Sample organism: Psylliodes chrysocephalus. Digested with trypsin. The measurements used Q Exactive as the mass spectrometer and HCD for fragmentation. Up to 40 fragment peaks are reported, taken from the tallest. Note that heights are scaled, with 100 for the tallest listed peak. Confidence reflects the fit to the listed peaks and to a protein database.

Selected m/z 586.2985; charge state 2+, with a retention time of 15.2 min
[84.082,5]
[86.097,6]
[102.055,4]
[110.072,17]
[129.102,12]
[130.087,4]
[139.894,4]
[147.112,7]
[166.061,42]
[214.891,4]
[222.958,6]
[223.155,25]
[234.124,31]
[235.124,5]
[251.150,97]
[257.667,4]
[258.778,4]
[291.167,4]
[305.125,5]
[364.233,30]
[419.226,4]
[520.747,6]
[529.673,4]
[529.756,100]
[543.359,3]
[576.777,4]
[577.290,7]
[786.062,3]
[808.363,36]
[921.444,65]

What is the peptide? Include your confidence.
IHLC(cam)QTGAGSK
Chance of being right: 99%
Other contenders: nothing close

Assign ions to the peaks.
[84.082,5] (imm. K-NH3)
[86.097,6] (imm. L/I)
[102.055,4] (unassigned)
[110.072,17] (imm. H)
[129.102,12] (y1-H2O)
[130.087,4] (y1-NH3)
[139.894,4] (unassigned)
[147.112,7] (y1)
[166.061,42] (unassigned)
[214.891,4] (unassigned)
[222.958,6] (unassigned)
[223.155,25] (a2)
[234.124,31] (unassigned)
[235.124,5] (unassigned)
[251.150,97] (b2)
[257.667,4] (unassigned)
[258.778,4] (unassigned)
[291.167,4] (y3)
[305.125,5] (unassigned)
[364.233,30] (b3)
[419.226,4] (y5)
[520.747,6] (y10-H2O²⁺)
[529.673,4] (unassigned)
[529.756,100] (y10²⁺)
[543.359,3] (unassigned)
[576.777,4] (unassigned)
[577.290,7] (precursor-H2O²⁺)
[786.062,3] (unassigned)
[808.363,36] (y8)
[921.444,65] (y9)

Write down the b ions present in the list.
b2 and b3.

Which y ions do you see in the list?
y1, y3, y5, y8, y9 and y10.

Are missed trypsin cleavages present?
Count: 0.